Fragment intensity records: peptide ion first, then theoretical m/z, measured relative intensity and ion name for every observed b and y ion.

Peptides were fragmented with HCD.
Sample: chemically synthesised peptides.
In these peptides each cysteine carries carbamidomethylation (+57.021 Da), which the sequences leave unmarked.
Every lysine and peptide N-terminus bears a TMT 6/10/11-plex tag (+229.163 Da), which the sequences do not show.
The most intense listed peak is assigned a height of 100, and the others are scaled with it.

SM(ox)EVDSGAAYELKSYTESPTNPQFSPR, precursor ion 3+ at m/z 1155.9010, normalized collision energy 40
175.1190 27 y1
272.1717 37 y2
317.2022 54 b1
359.2037 23 y3
464.2376 5 b2
506.2722 16 y4
593.2802 18 b3
634.3307 7 y5
692.3486 10 b4
731.3835 100 y6
807.3756 21 b5
845.4265 26 y7
894.4076 4 b6
928.4792 7 b13^2+
946.4741 5 y8
951.4291 5 b7
971.9952 3 b14^2+
984.5048 16 y15^2+
1022.4662 12 b8
1041.0469 26 y16^2+
1043.5269 81 y9
1053.5269 3 b15^2+
1093.5033 15 b9
1130.5588 79 y10
1187.0999 7 y18^2+
1222.6184 9 y19^2+
1256.5667 7 b10
1258.1370 5 y20^2+
1259.6014 35 y11
1260.6145 13 b19^2+
1286.6477 12 y21^2+
1330.1637 22 y22^2+
1360.6492 43 y12
1523.7125 19 y13
1610.7445 36 y14

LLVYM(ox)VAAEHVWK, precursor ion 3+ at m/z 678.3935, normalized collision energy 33
343.2543 7 b1
376.2757 26 y1
399.7448 33 y4^2+
456.3383 7 b2
464.2661 5 y5^2+
499.7847 7 y6^2+
535.3032 5 y7^2+
555.4067 14 b3
562.3550 100 y2
584.8375 2 y8^2+
661.4235 46 y3
686.8785 26 b10^2+
718.4701 12 b4
736.4127 10 b11^2+
739.8868 2 y10^2+
798.4824 14 y4
829.4523 2 b12^2+
845.9631 1 y12^2+
865.5055 9 b5
927.5250 5 y5
964.5739 3 b6
998.5621 5 y6
1035.6110 3 b7
1069.5992 2 y7
1106.6481 4 b8
1235.6907 8 b9

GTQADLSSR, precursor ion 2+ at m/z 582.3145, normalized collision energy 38
175.1190 29 y1
262.1510 3 y2
287.1917 5 b1
349.1830 5 y3
388.2393 7 b2
462.2671 95 y4
516.2979 12 b3
577.2940 2 y5
587.3350 9 b4
648.3311 5 y6
702.3620 100 b5
776.3897 3 y7
815.4460 13 b6
877.4374 5 y8
902.4781 11 b7

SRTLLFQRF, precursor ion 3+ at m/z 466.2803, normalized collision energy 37
166.0863 15 y1
237.1553 24 b2^2+
287.6791 11 b3^2+
317.2022 9 b1
322.1874 8 y2
344.2212 11 b4^2+
400.7632 31 b5^2+
450.2459 70 y3
474.2974 41 b6^2+
538.3267 45 b7^2+
597.3143 100 y4
687.4351 5 b4
710.3984 66 y5
800.5192 11 b5
823.4825 20 y6
924.5302 19 y7
947.5876 6 b6

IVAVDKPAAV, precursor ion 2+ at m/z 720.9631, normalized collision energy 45
118.0863 2 y1
189.1234 2 y2
260.1605 1 y3
343.2543 100 b1
357.2133 10 y4
442.3227 62 b2
513.3598 58 b3
542.8602 7 b6^2+
591.3865 1 b7^2+
612.4282 15 b4
626.9051 3 b8^2+
714.4711 23 y5
727.4551 36 b5
829.4981 4 y6
928.5665 6 y7
999.6036 2 y8
1098.6720 2 y9

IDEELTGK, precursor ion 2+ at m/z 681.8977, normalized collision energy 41
343.2543 39 b1
376.2757 27 y1
433.2972 53 y2
458.2812 100 b2
534.3448 60 y3
587.3238 48 b3
647.4290 32 y4
716.3664 100 b4
776.4716 15 y5
829.4504 34 b5
905.5141 24 y6
930.4982 14 b6
987.5196 7 b7
1020.5411 23 y7

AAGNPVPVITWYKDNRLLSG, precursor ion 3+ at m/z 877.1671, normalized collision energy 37
301.2073 13 b1
372.2444 8 b2
429.2659 10 b3
543.3088 100 b4
640.3616 8 b5
647.8694 3 y9^2+
659.3835 41 y6
739.4300 36 b6
740.9091 5 y10^2+
774.4105 4 y7
791.4330 5 y11^2+
847.9750 4 y12^2+
928.5453 4 b13^2+
935.5512 5 b8
946.0356 17 y14^2+
986.0588 10 b14^2+
1044.0962 8 y16^2+
1131.6683 6 y8
1149.6830 4 b10
1165.1470 3 y19^2+
1294.7317 4 y9
1480.8110 4 y10
1581.8586 6 y11
1891.0638 9 y14

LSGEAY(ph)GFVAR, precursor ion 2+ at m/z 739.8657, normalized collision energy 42
175.1190 100 y1
246.1561 32 y2
343.2543 45 b1
345.2245 13 y3
430.2863 20 b2
487.3078 13 b3
492.2929 5 y4
549.3143 10 y5
616.3503 38 b4
687.3875 41 b5
792.3440 3 y6
863.3811 13 y7
930.4171 12 b6
987.4386 28 b7
1049.4452 8 y9
1134.5070 13 b8
1136.4772 15 y10
1233.5754 3 b9
1304.6125 6 b10

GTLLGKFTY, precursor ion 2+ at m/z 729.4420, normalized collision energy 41
182.0812 2 y1
283.1288 3 y2
287.1917 26 b1
388.2393 78 b2
501.3234 100 b3
514.8470 33 b6^2+
588.3813 13 b7^2+
614.4075 61 b4
638.9051 8 b8^2+
671.4290 33 b5
787.4551 11 y4
844.4766 35 y5
957.5607 17 y6
1070.6448 8 y7
1171.6924 4 y8

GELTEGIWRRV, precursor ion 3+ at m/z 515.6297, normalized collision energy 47
274.1874 9 y2
287.1917 16 b1
308.6875 2 y4^2+
393.7403 8 y6^2+
416.2343 100 b2
458.2616 3 y7^2+
529.3184 41 b3
616.3678 1 y4
629.8488 1 y10^2+
630.3660 18 b4
636.3509 3 b9^2+
759.4086 7 b5
786.4733 2 y6
816.4301 13 b6
915.5159 2 y7
1016.5636 2 y8

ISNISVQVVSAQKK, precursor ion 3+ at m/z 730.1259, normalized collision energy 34
343.2543 100 b1
367.2704 21 y2^2+
376.2757 90 y1
430.2863 29 b2
431.2997 31 y3^2+
466.8183 42 y4^2+
510.3343 96 y5^2+
544.3292 68 b3
559.8685 74 y6^2+
609.4027 39 y7^2+
657.4133 78 b4
673.4320 60 y8^2+
722.9662 35 y9^2+
733.5336 44 y2
744.4453 88 b5
766.4822 82 y10^2+
843.5137 67 b6
861.5922 35 y3
880.0457 18 y12^2+
907.0510 31 b13^2+
923.5618 79 y13^2+
932.6293 36 y4
971.5723 65 b7
1019.6614 96 y5
1070.6407 28 b8
1118.7297 44 y6
1169.7091 15 b9
1217.7982 17 y7
1256.7412 6 b10
1345.8568 12 y8
1531.9572 4 y10

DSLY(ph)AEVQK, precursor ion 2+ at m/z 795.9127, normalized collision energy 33
345.1971 100 b1
376.2757 69 y1
432.2292 40 b2
504.3343 47 y2
545.3132 32 b3
603.4027 37 y3
732.4453 14 y4
788.3429 22 b4
803.4824 27 y5
859.3800 12 b5
988.4226 28 b6
1046.5121 13 y6
1087.4910 20 b7
1159.5962 11 y7
1215.5496 15 b8
1246.6282 23 y8

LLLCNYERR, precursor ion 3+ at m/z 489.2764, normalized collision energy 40
166.1137 34 y2^2+
175.1190 55 y1
230.6350 2 y3^2+
312.1666 3 y4^2+
331.2201 7 y2
343.2543 73 b1
369.1881 3 y5^2+
449.2034 4 y6^2+
456.3383 100 b2
460.2627 3 y3
505.7455 5 y7^2+
562.2875 11 y8^2+
569.4224 40 b3
623.3260 2 y4
646.3552 3 b8^2+
729.4531 8 b4
737.3689 3 y5
843.4960 7 b5
897.3995 4 y6
1006.5593 1 b6
1010.4836 2 y7
1135.6019 3 b7

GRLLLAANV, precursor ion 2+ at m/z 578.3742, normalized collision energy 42
118.0863 11 y1
232.1292 30 y2
287.1917 4 b1
303.1663 4 y3
335.2341 39 b4^2+
391.7761 59 b5^2+
427.2947 100 b6^2+
443.2928 15 b2
462.8132 58 b7^2+
519.8347 39 b8^2+
556.3768 9 b3
669.4609 15 b4
782.5450 24 b5
853.5821 29 b6
924.6192 11 b7
1038.6621 5 b8